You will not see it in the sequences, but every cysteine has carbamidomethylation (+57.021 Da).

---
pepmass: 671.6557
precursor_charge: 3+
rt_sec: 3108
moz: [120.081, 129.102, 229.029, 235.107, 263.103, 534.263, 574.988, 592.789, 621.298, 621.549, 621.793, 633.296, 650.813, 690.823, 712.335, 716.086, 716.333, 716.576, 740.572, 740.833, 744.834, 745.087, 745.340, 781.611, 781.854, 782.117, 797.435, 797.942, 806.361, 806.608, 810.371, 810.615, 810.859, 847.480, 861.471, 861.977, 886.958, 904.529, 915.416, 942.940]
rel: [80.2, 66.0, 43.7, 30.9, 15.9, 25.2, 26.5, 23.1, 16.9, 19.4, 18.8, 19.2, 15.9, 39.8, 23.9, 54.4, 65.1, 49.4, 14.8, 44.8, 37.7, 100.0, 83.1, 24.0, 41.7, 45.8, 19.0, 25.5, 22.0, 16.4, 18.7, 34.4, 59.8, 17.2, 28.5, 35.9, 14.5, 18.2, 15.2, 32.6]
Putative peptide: KGDYHRYLAEFATGNDR
Assignment confidence: about even, 60%
Runners-up: none close
Precursor neutral mass: 2011.945 Da
Peak identities: immonium F (120.081), y6 (633.296), y16++ (942.940)

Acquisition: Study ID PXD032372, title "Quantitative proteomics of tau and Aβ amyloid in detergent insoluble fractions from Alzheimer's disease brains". Organism(s): Homo sapiens. Conditions of this sample: material: frontal cortex; clinical group: Alzheimer's disease. Proteins were cut into peptides with Lys-N. The instrument was Orbitrap Eclipse, and the fragmentation method was HCD.